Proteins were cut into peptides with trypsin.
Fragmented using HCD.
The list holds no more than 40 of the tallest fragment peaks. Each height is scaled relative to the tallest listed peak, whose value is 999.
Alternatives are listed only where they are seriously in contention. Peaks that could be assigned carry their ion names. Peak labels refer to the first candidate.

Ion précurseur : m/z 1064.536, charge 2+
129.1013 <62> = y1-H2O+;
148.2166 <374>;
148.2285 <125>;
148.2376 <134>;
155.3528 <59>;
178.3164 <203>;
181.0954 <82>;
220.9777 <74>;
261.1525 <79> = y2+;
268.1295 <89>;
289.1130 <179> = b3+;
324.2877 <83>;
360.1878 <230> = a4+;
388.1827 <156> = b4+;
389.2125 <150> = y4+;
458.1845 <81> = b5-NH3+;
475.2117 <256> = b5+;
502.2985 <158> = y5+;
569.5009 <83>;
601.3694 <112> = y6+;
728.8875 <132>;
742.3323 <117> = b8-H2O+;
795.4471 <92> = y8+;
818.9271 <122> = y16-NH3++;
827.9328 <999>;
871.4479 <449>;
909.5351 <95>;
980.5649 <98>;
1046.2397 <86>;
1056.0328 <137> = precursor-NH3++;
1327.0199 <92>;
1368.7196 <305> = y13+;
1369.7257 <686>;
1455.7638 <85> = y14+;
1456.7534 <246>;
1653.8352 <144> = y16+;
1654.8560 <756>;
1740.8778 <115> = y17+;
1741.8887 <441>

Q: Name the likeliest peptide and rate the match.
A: {"SSNVSPTSPEYALGHVLGANK": "99%"}

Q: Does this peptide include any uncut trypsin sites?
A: None present.

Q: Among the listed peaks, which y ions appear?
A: y2, y4, y5, y6, y8, y13, y14, y16 and y17.

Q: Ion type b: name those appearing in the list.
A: b3, b4 and b5.

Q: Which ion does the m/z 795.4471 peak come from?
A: The ion y8+ accounts for m/z 795.4471: the last 8 residues (GHVLGANK), charge 1+.